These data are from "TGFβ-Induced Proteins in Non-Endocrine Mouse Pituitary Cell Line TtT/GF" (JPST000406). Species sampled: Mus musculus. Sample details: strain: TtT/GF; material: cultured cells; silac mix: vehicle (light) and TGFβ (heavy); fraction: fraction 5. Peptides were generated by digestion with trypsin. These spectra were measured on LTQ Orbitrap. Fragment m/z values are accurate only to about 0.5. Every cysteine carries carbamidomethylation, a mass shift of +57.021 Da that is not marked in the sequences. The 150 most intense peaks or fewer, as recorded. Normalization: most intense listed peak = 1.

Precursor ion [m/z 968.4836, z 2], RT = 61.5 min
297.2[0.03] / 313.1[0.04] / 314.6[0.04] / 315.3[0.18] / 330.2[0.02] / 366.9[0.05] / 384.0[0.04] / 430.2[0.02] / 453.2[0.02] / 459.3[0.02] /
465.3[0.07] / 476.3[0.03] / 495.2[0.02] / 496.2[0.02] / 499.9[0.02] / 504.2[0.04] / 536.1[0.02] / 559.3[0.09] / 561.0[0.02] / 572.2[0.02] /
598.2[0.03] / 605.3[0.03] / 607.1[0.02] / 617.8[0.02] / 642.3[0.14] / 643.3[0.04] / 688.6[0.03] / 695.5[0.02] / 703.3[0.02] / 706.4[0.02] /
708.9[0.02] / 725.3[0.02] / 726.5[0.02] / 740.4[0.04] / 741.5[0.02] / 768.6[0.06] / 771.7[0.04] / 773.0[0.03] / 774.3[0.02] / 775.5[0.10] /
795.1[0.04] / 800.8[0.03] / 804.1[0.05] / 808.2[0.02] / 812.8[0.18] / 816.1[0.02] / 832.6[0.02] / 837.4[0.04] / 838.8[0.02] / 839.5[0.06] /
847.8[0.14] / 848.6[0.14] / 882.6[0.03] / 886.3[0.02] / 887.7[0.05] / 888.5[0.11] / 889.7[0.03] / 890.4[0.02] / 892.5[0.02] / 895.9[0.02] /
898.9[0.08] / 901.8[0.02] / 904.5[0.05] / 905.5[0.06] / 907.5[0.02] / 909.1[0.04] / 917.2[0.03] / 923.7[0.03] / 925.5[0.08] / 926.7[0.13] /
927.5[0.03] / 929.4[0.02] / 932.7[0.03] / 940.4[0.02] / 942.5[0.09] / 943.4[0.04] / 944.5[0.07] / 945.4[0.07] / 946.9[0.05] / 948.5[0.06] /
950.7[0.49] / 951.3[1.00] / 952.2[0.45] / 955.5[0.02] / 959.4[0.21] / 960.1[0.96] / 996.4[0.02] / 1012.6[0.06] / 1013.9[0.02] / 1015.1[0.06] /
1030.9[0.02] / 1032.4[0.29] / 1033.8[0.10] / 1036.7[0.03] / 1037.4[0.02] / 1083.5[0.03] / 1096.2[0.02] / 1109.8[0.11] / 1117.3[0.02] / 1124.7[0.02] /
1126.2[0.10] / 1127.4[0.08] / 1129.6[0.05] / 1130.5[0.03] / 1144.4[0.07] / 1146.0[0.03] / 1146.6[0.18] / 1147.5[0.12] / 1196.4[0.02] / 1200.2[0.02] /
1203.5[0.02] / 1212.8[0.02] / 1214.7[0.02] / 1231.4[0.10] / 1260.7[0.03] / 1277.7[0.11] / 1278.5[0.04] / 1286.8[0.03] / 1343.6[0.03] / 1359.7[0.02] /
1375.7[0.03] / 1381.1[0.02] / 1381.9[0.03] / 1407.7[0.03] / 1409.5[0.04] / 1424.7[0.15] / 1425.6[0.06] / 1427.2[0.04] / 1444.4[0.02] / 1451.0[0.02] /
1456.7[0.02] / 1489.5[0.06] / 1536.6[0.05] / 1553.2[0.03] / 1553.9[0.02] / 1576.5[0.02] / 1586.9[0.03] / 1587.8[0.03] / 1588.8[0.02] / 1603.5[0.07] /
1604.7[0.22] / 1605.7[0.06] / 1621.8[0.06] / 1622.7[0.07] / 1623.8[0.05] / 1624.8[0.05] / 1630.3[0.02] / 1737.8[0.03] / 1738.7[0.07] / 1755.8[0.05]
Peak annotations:
315.3: y2
430.2: y3
559.3: y4
775.5: y6
888.5: y7
1032.4: y9
1146.6: y10
1277.7: y11
1424.7: y12
812.8: y14^2
847.8: y15^2
1621.8: b15
1755.8: b16
1129.6: y10-NH3
1407.7: y12-NH3
495.2: b5-NH3
642.3: b6-NH3
944.5: b9-NH3
1359.7: b13-H2O
1604.7: b15-NH3
1737.8: b16-H2O
959.4: parent-H2O^2
643.3: b6-NH3+i
1130.5: y10-NH3+i
1147.5: y10+i
1425.6: y12+i
1605.7: b15-NH3+i
1622.7: b15+i
Peptide: QLAAQFMNGSLSEEDK[+6.0201]R[+6.0201]
ID confidence: 99%
Modified residues: a heavy SILAC label on K16 and a heavy SILAC label on R17
Intensity explained: 28%
Cleavages seen: 12 of 16
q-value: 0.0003
Neutral mass: 1934.953 Da